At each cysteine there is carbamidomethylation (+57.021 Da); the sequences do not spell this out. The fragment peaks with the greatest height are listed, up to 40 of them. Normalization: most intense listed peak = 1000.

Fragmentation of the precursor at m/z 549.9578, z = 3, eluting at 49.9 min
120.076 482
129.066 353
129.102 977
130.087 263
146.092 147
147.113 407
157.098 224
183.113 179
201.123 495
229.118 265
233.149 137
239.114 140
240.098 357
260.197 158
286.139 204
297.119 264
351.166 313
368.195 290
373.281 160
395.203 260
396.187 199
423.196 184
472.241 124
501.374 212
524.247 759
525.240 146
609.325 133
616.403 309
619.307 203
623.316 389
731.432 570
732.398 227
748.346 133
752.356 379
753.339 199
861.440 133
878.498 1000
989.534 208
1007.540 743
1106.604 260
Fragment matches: {"147.113": "y1 +K", "260.197": "y2 +L", "373.281": "y3 +L", "501.374": "y4 +K", "616.403": "y5 +D", "731.432": "y6 +D", "878.498": "y7 +F", "1007.540": "y8 +E", "1106.604": "y9 +V", "129.102": "y1-H2O", "130.087": "y1-NH3", "989.534": "y8-H2O", "609.325": "y10-H2O²⁺", "239.114": "b2-H2O", "240.098": "b2-NH3", "297.119": "b3-NH3", "395.203": "b4-H2O", "396.187": "b4-NH3", "524.247": "b5-H2O", "623.316": "b6-H2O", "752.356": "b7-H2O", "753.339": "b7-NH3", "157.098": "internal GV", "201.123": "internal VE-CO", "229.118": "internal VE", "286.139": "internal GVE", "472.241": "internal DDKL"}
First choice: QQGVEVEFDDKLLK
Match confidence: secure
Other candidates: none
Modifications: none
Elemental formula: C73H118N18O25
Calculated monoisotopic mass: 1646.8516 Da
Matched intensity: 77%
Bonds covered: 9 of 13
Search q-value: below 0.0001
From protein: Ubiquitin-activating enzyme E1 1 (SMACR_01774, A0A8S9A3E3)
Position in protein: 347-360
Species: Sordaria macrospora
Order not fixed by the main ion series: Q1-E5

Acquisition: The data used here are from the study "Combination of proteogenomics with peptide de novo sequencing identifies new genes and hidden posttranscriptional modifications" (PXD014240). Species sampled: Sordaria macrospora. Experimental condition: strain: R19027 (wild type); genotype: wild type; genome: PRJNA391581; material: mycelium; time: 7 days; medium: BMM liquid medium; method: trypsin digestion, pH 8. The proteins had been digested by trypsin.